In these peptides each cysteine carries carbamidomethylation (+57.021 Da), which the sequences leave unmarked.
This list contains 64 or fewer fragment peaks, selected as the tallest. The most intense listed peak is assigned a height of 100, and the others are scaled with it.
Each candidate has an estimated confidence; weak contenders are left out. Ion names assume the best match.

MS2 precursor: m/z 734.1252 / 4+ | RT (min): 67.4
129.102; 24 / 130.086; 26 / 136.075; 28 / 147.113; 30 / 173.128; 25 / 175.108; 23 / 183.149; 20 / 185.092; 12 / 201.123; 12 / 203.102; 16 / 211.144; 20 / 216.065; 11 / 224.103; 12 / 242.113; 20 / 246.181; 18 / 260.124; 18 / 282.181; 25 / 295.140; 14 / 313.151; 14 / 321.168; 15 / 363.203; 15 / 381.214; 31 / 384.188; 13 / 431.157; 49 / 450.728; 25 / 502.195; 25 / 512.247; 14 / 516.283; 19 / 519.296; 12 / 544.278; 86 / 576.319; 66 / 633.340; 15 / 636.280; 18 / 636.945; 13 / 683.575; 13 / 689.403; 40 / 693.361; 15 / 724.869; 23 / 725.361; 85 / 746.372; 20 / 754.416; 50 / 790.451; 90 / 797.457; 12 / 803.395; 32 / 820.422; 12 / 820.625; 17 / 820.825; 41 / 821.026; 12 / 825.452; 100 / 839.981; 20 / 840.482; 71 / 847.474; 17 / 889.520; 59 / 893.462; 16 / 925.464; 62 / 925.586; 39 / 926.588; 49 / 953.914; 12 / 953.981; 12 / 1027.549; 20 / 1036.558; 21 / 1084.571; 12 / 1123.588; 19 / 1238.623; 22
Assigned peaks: no ion series assigned
Hits: no peptide assigned
Measured neutral mass: 2932.472 Da

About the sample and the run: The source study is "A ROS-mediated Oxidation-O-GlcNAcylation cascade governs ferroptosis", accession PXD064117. Source organism: Homo sapiens. FOXK2 immunoprecipitates digested by S-Trap with trypsin/LysC; OGT gel bands in-gel trypsin digested, C8 ZipTip cleanup. nanoAcquity UPLC C18 nanoLC on Orbitrap Fusion Lumos; HCD-product-dependent EThcD for FOXK2, HCD for OGT. Recorded for this sample: material: immunoprecipitated FOXK2 protein; extract: FOXK2 immunoprecipitation, S-Trap digest. Peptides were generated by digestion with trypsin. Instrument: Orbitrap Fusion Lumos (fragmentation by HCD).